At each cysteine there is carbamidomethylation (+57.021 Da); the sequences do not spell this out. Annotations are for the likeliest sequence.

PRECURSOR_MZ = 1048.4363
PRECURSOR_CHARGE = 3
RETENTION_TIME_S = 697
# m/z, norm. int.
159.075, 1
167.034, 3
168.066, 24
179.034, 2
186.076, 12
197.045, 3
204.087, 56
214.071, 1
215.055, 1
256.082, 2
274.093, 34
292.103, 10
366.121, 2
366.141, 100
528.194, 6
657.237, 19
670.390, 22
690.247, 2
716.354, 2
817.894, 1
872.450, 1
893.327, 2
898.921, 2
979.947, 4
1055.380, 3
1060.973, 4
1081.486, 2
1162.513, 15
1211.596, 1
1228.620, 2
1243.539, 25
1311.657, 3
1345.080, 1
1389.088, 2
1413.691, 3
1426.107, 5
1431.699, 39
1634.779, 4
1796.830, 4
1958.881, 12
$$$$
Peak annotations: 168.066 [oxonium HexNAc-2H2O], 186.076 [oxonium HexNAc-H2O], 204.087 [oxonium HexNAc], 274.093 [oxonium NeuAc-H2O], 292.103 [oxonium NeuAc], 366.141 [oxonium HexHexNAc], 528.194 [oxonium Hex2HexNAc], 657.237 [oxonium HexHexNAcNeuAc], 670.390 [y6], 716.354 [Y1^2], 817.894 [Y2^2], 872.450 [y8], 898.921 [Y3^2], 979.947 [Y4^2], 1060.973 [Y5^2], 1228.620 [Y0], 1431.699 [Y1], 1634.779 [Y2], 1796.830 [Y3], 1958.881 [Y4]
Best match: EN(+1913.68)ISDPTSPLR via the M+1 peak (0.90)
Modified residues: an N-glycan of composition HexNAc4Hex5NeuAc1 on N2
Calculated mass: 3141.2866 Da
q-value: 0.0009
Protein match: Immunoglobulin J chain (JCHAIN, P01591)
Organism: Homo sapiens

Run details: The sample was obtained from Homo sapiens. The sample: run type: pooled QC. The proteins had been digested by trypsin. Precursors were fragmented using HCD; instrument: Orbitrap Fusion Lumos.